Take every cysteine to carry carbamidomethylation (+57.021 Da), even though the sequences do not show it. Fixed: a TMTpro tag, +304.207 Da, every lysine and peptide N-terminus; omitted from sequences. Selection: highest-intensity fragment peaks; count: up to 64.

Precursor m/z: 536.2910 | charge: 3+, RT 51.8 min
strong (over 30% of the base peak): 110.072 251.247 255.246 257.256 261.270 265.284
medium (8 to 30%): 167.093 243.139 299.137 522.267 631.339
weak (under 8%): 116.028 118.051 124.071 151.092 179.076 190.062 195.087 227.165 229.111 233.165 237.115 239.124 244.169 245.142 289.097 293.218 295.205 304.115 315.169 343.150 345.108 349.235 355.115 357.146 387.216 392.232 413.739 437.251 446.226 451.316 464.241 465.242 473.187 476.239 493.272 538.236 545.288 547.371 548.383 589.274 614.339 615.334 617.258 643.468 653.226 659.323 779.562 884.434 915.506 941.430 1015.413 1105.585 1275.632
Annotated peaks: 451.316 is y1 +K, 548.383 is y2 +P, 465.242 is b1 +C, 522.267 is b2 +G, 659.323 is b3 +H, 437.251 is a1, 631.339 is a3, 110.072 is H immonium
Interpretation: CGHLDGDPK (fairly high, 90%)
Mods: only the fixed ones | Elemental formula: C56[13C]14H113N15[15N]4O21S | Calculated monoisotopic mass: 1605.8430 Da | Mass error: +5.1 ppm | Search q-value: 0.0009 | Protein: Myotubularin related protein 6 (Mtmr6, A0A8C2M3Z5) | Taxon: Cricetulus griseus | Stretches of unproven order: L4-D7

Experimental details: Species: Cricetulus griseus. Recorded for this sample: run type: fraction series; strain: CHO-K1 GS; material: cells; extract: tryptic peptides, high pH reversed-phase fraction; fraction: fraction 2. Digestion enzyme: trypsin. MS used: timsTOF Pro.